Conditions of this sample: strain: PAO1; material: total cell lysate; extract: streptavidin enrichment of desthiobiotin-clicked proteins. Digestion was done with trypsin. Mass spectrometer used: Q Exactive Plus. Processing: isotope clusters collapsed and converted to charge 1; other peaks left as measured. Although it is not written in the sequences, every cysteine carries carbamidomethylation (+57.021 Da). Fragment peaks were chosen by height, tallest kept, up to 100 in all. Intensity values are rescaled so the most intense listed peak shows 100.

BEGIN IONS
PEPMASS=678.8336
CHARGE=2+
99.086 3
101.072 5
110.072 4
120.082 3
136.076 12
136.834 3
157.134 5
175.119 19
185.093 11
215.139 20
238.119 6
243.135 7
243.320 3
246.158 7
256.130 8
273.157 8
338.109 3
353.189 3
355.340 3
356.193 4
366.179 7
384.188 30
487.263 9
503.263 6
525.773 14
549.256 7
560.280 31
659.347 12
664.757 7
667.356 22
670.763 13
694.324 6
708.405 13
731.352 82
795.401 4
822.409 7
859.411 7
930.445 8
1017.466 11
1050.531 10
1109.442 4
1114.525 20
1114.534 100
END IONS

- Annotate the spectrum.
  y1 +R = 175.119 | y4 +PQS = 487.263 | y6 +PM[Oxidation] = 731.352 | y6++ = 366.179 | y7 +Q = 859.411 | y8 +A = 930.445 | y10 +PS = 1114.534 | b2 +LE = 243.135 | y6-CH4SO = 667.356 | y10-CH4SO = 1050.531 | y10-NH3++ = 549.256 | a2 = 215.139 | internal PS = 185.093 | internal PSA-H2O = 238.119 | internal PSA = 256.130 | internal PSAQ = 384.188 | Imm-Q = 101.072

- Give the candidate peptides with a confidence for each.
  LEPSAQPM[Oxidation]PQSR
Confidence: 99%